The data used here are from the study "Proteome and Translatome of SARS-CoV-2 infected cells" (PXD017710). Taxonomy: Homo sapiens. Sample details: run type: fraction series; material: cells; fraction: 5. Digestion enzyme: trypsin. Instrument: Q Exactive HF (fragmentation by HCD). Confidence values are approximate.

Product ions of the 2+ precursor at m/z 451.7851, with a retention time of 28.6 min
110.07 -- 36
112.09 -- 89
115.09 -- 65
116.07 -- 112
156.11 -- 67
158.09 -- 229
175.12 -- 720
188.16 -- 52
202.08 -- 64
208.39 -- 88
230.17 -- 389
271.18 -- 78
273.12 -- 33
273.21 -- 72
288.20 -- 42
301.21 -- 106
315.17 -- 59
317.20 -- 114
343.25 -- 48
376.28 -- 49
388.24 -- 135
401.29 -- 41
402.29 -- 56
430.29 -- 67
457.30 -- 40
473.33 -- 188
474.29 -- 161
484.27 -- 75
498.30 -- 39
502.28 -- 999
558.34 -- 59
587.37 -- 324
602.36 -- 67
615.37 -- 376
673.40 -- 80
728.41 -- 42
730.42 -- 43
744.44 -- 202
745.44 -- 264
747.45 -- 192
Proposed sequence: (+229.16)-SAGGLLR [low, 45%]; else (+229.16)-SAGGLIR [low, 45%]
Marked peaks, taking the likeliest candidate: {"Imm-R-NH3": 112.09, "y1-NH3+": 158.09, "y1+": 175.12, "intact tag": 230.17, "y2-NH3+": 271.18, "y2+": 288.20, "b1+": 317.20, "b2+": 388.24, "y3+": 401.29, "a4+": 474.29, "b4-H2O+": 484.27, "y5-NH3+": 498.30, "b4+": 502.28, "a5+": 587.37, "b5+": 615.37}